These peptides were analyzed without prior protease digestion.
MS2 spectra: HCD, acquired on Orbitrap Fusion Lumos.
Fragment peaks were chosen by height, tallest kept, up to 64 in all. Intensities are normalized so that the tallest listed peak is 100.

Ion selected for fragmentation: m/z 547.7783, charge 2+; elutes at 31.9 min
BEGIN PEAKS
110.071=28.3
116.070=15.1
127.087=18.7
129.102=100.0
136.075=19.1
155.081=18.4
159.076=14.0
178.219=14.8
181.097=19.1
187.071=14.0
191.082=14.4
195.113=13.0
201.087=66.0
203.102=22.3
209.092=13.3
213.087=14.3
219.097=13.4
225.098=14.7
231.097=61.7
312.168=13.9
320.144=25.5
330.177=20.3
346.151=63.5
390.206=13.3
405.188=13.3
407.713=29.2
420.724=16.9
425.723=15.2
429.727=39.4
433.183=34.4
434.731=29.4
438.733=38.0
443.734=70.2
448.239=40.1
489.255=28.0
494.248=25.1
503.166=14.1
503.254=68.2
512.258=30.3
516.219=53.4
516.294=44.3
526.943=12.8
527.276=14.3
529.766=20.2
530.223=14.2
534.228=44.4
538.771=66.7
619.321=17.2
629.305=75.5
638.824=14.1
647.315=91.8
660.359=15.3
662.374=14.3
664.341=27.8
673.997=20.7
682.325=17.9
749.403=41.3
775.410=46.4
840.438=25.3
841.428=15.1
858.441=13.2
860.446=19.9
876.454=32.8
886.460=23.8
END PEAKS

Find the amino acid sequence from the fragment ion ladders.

The precursor has m/z 547.7783 and charge 2+, which gives a neutral mass of 1093.542 Da.

y ladder as read from the C-terminus, with water plus a proton (19.018) as the base:
y2 219.097: +200.079 = possibly A + E, or C + P
y3 320.144: +101.047 = T
y4 448.239: +128.095 = K
y6 662.374: +214.135 = possibly L/I + T
y7 749.403: +87.029 = S
y8 886.460: +137.057 = H
Whole peptide (MH+) minus the last y ion: 208.09 = possibly A + H

b series, read from the N-terminus, beginning at a proton (1.007):
b2 209.092: +208.085 = possibly A + H
b3 346.151: +137.059 = H
b4 433.183: +87.032 = S
b5 534.228: +101.045 = T
b6 647.315: +113.087 = L/I
b7 775.410: +128.095 = K
b8 876.454: +101.044 = T
Delta (MH+ - H2O - last b): 200.08 = possibly A + E

Reading, N- to C-terminus: [208.085 Da]HSTLKT[200.079 Da] (unresolved stretches are given as masses). L stands for leucine or isoleucine, which have the same mass.

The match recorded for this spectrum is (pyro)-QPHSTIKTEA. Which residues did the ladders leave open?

The gap of 208.085 is (pyro)-QP, calculated 208.085.
The gap of 200.079 is EA, calculated 200.080.
The peptide's calculated mass is 1093.540 Da.

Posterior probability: 0.99
Fragment ions:
647.32,b6
629.31,b6-H2O
443.73,y8++
503.25,b9++
538.77,p-H2O++
201.09,y2-H2O
346.15,b3
231.10,int. TE
516.22,b5-H2O
775.41,b7
534.23,b5
749.40,y7
448.24,y4
429.73,b8-H2O++
438.73,b8++
433.18,b4
876.45,b8
434.73,y8-H2O++
110.07,H immonium
320.14,y3
494.25,b9-H2O++
886.46,y8
203.10,int. TE-CO
181.10,a2
619.32,a6
225.10,int. HS
191.08,b2-H2O
662.37,y6
213.09,int. TE-H2O
219.10,y2
405.19,a4
209.09,b2
858.44,b8-H2O